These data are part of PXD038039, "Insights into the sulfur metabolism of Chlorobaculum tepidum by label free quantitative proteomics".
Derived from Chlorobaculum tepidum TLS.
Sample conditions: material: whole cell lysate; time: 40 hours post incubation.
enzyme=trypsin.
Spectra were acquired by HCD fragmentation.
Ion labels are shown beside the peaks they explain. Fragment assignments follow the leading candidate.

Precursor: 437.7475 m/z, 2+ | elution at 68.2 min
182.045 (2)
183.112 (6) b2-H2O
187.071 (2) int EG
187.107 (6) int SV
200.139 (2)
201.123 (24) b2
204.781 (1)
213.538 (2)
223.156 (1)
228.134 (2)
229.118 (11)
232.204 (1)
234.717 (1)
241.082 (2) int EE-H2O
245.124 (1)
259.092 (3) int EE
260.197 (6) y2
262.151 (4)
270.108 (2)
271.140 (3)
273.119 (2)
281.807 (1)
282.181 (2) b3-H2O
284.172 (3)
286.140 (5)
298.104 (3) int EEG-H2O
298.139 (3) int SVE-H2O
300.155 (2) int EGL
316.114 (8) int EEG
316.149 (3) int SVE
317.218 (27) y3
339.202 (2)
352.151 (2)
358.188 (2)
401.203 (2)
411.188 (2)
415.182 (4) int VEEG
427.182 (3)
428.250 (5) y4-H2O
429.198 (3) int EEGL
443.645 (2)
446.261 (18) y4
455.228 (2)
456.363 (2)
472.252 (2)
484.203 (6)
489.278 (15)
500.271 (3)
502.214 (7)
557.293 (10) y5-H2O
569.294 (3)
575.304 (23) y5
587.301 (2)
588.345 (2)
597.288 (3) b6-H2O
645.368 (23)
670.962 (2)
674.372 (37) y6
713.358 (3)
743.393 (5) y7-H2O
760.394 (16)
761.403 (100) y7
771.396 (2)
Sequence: ISVEEGLK (confidence 99%)
Monoisotopic mass: 873.4807 Da
Precursor error: -0.3 ppm
Explained intensity: 67%
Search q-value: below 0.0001
Source protein: Probable pyruvoyl-dependent arginine decarboxylase (pdaD, Q8KEX0)
Location: 52-59
Organism: Chlorobaculum tepidum
Order taken from the database: L7-K8
Probable co-eluting peptide: LDGVNLSR, charge 2, m/z 437.24; its peaks: b2 229.118, y2 262.151, b3 286.140, y4 489.278, y5 588.345, y6 645.368, y7 760.394